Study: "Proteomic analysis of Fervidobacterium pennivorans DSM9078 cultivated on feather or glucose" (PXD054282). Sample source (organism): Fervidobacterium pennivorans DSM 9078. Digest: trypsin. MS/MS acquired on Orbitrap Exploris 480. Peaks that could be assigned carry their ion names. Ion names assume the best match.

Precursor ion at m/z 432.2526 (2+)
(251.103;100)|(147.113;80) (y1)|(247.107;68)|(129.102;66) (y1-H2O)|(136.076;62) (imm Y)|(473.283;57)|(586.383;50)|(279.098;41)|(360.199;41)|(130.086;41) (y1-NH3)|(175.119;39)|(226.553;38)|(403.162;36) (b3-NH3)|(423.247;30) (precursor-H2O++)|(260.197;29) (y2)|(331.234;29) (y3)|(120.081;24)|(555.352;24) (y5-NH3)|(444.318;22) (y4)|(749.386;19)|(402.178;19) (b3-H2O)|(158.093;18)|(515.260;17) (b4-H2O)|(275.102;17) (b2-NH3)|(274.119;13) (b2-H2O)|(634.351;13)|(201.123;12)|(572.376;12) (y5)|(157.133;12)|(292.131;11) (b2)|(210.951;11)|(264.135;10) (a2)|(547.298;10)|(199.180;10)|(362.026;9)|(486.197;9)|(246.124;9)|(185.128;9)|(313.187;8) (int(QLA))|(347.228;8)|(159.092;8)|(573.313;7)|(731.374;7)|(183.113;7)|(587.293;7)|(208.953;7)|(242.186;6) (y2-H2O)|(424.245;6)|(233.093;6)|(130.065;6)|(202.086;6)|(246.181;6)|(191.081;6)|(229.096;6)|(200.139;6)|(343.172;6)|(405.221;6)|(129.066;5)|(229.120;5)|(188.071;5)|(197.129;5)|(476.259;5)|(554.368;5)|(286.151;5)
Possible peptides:
1. QYQLALK | 99%
PTMs: none; Formula: C40H66N10O11; Bonds covered: 5 of 6; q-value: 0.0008; Source protein: Protein translocase subunit SecD (secD, H9UE72); Precursor neutral mass: 862.491 Da; Termini: one end was not made by the enzyme